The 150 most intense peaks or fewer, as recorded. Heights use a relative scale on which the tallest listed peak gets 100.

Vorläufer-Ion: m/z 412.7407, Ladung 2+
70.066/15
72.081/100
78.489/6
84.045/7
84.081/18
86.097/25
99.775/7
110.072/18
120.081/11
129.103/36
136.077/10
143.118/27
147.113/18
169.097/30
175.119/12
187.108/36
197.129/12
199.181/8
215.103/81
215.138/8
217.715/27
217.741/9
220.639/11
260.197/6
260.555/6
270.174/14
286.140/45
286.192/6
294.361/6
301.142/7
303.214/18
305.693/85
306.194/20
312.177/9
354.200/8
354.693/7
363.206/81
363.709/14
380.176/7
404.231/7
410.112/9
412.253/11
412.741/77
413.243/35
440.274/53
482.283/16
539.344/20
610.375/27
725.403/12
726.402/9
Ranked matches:
1. VDAVHRK, probability 99%
PTMs: none; Chemical formula: C35H61N13O10; Monoisotopic mass: 823.4664 Da; Mass error: +0.5 ppm; Share of listed intensity explained: 73%; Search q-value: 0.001; Protein's organism: Mus musculus; Measured neutral mass: 823.467 Da; Termini: one end was not made by the enzyme; Residues the ladder does not order: none
Labelled peaks:
immonium V 72.081
immonium K-NH3 84.081
immonium H 110.072
y1-H2O 129.103
y1 147.113
a2 187.108
b2 215.103
y4++ 270.174
b3 286.140
y2-NH3 286.192
y2 303.214
y5++ 305.693
y5++ isotope 306.194
y6-H2O++ 354.200
y6-NH3++ 354.693
y6++ 363.206
y6++ isotope 363.709
precursor-NH3++ 404.231
precursor++ 412.741
precursor++ isotope 413.243
y3 440.274
y4 539.344
y5 610.375
y6 725.403
y6 isotope 726.402

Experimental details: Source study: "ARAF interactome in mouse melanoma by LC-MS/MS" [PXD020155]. organism=Mus musculus. Recorded for this sample: strain: NRAS-mutated mouse melanoma cells; material: cultured melanoma cells; medium: HAM F-12 with 10% fetal bovine serum; extract: anti-ARAF immunoprecipitation, on-bead tryptic digest. Protein cleavage by trypsin. Data were collected with HCD fragmentation on Q Exactive HF-X.